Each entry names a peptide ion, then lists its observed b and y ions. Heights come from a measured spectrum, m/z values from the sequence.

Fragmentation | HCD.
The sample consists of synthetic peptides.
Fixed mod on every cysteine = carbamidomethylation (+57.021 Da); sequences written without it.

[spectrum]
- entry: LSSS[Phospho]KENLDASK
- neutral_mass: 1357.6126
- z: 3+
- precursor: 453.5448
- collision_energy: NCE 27
|m/e|abundance|assignment|
|:-:|:-:|:-:|
|147.113|25|y1|
|201.123|33|b2|
|234.145|15|y2|
|305.182|26|y3|
|324.172|3|y6^2|
|420.209|31|y4|
|452.740|14|y8^2|
|527.726|4|b9^2|
|533.293|14|y5|
|536.240|14|y9^2|
|623.272|100|y11^2|
|647.336|15|y6|
|776.378|24|y7|
|826.334|7|b7|
|904.473|7|y8|

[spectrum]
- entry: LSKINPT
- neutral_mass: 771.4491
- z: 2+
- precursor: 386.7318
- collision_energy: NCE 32
|m/e|abundance|assignment|
|:-:|:-:|:-:|
|120.066|40|y1|
|201.123|10|b2|
|217.118|100|y2|
|329.218|18|b3|
|331.161|19|y3|
|442.302|11|b4|
|556.345|24|b5|
|572.340|13|y5|
|659.372|45|y6|

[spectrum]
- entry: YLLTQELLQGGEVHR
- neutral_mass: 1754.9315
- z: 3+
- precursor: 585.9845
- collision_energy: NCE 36
|m/e|abundance|assignment|
|:-:|:-:|:-:|
|175.119|25|y1|
|206.127|1|y3^2|
|277.155|36|b2|
|299.159|2|y5^2|
|312.178|15|y2|
|327.670|3|y6^2|
|390.239|4|b3|
|391.699|2|y7^2|
|411.246|16|y3|
|448.241|2|y8^2|
|491.286|3|b4|
|540.289|8|y4|
|569.304|2|y10^2|
|597.310|17|y5|
|619.345|2|b5|
|633.333|2|y11^2|
|654.332|100|y6|
|683.857|3|y12^2|
|740.399|1|y13^2|
|748.388|9|b6|
|782.390|70|y7|
|895.474|45|y8|
|1008.559|22|y9|
|1137.601|16|y10|
|1265.660|4|y11|
|1366.707|1|y12|

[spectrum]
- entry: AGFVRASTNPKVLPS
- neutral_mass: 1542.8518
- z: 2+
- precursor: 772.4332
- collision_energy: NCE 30
|m/e|abundance|assignment|
|:-:|:-:|:-:|
|203.103|52|y2|
|276.134|3|b3|
|316.187|21|y3|
|452.735|4|b9^2|
|501.262|5|b10^2|
|531.304|3|b5|
|565.309|24|b11^2|
|602.341|2|b6|
|614.844|100|b12^2|
|640.403|5|y6|
|671.385|83|b13^2|
|689.373|3|b7|
|719.912|5|b14^2|
|790.421|7|b8|
|904.464|74|b9|
|1129.611|10|b11|
|1228.680|14|b12|
|1341.764|12|b13|

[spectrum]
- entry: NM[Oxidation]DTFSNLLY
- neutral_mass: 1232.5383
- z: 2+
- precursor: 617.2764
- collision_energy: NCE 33
|m/e|abundance|assignment|
|:-:|:-:|:-:|
|182.081|100|y1|
|262.086|16|b2|
|295.165|48|y2|
|478.160|35|b4|
|625.229|17|b5|
|826.304|85|b7|
|939.388|60|b8|
|972.467|20|y8|

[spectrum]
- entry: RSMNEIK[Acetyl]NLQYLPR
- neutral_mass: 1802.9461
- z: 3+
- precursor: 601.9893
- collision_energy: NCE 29
|m/e|abundance|assignment|
|:-:|:-:|:-:|
|175.119|11|y1|
|272.172|68|y2|
|309.637|5|b5^2|
|338.692|1|y5^2|
|375.181|7|b3|
|385.256|31|y3|
|395.235|5|y6^2|
|451.232|20|b7^2|
|489.224|18|b4|
|508.253|11|b8^2|
|537.309|2|y8^2|
|548.319|100|y4|
|564.795|34|b9^2|
|593.851|2|y9^2|
|618.266|80|b5|
|628.824|1|b10^2|
|658.372|6|y10^2|
|676.378|97|y5|
|710.356|8|b11^2|
|731.350|79|b6|
|789.462|36|y6|
|901.456|30|b7|
|903.505|66|y7|
|1015.499|39|b8|
|1073.610|24|y8|
|1128.583|7|b9|
|1256.642|4|b10|
|1419.705|1|b11|

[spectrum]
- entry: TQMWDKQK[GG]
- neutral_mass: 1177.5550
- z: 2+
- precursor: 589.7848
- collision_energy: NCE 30
|m/e|abundance|assignment|
|:-:|:-:|:-:|
|230.114|100|b2|
|261.156|13|y1|
|361.154|14|b3|
|389.214|12|y2|
|517.309|20|y3|
|547.233|4|b4|
|632.336|35|y4|
|818.416|50|y5|
|918.414|7|b7|
|949.456|73|y6|